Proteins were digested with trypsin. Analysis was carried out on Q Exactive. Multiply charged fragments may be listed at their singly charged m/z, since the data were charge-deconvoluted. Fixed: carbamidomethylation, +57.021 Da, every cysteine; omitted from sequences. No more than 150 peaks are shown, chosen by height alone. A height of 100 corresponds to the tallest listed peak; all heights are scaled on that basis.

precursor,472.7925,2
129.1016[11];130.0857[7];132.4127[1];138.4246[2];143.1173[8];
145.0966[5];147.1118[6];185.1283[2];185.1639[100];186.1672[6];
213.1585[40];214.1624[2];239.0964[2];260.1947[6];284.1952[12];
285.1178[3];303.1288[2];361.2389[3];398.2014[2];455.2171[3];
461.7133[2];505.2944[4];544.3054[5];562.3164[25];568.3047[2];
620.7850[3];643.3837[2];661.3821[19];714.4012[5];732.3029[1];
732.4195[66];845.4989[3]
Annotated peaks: 147.1118 y1+, 260.1947 y2+, 361.2389 y3+, 505.2944 y5+, 562.3164 y6+, 661.3821 y7+, 732.4195 y8+, 845.4989 y9+, 213.1585 b2+, 284.1952 b3+, 129.1016 y1-H2O+, 130.0857 y1-NH3+, 544.3054 y6-H2O+, 185.1639 a2+, 185.1283 int IA, 303.1288 int GSGT, 186.1672 a2+ M+1, 214.1624 b2+ M+1
Likeliest peptide: VIAVGSGTLK
Assignment confidence: secure, 99%
Other candidates: none
Formula: C42H77N11O13
Mass error: +0.2 ppm
Share of listed intensity explained: 89%
Backbone bonds with an ion: 8 of 9
Observed mass: 943.570 Da
Residues the ladder does not order: S6-G7